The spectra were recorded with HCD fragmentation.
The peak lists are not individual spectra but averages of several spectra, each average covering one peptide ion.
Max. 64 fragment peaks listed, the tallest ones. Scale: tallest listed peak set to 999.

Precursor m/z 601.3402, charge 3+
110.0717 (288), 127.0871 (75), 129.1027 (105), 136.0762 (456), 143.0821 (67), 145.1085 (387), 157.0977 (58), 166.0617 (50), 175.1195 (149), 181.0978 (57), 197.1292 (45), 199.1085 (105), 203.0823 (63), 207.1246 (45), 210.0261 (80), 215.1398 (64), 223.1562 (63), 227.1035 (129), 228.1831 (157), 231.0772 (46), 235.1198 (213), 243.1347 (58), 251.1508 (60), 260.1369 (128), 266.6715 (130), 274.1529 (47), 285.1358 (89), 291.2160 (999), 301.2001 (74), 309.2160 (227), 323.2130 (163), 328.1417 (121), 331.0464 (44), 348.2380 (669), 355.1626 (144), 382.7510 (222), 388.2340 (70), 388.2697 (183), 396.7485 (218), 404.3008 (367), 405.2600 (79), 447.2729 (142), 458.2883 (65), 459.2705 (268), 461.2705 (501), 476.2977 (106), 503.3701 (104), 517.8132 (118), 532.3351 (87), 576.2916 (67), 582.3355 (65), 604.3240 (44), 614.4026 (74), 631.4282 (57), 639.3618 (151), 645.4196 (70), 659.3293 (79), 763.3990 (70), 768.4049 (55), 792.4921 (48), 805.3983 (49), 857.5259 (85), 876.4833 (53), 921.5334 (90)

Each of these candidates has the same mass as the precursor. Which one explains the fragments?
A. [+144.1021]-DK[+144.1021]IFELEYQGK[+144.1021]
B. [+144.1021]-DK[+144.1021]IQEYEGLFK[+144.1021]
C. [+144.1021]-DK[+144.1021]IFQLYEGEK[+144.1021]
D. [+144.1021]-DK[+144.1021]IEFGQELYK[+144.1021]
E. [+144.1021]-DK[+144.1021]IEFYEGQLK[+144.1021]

A = [+144.1021]-DK[+144.1021]IFELEYQGK[+144.1021].

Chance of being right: 99%
Matched peaks: Imm-Y (136.08), cleaved tag (145.11), internal-EL-CO (215.14), internal-EL (243.13), b1 (260.14), b2^2 (266.67), y1 (291.22), b3^2 (323.21), y2 (348.24), b4-NH3^2 (388.23), b4^2 (396.75), y3-H2O (458.29), y3-NH3 (459.27), b5^2 (461.27), y3 (476.30), b6^2 (517.81), b2 (532.34), b7^2 (582.34), y4 (639.36), b3 (645.42), y5 (768.40), b4 (792.49), b5 (921.53)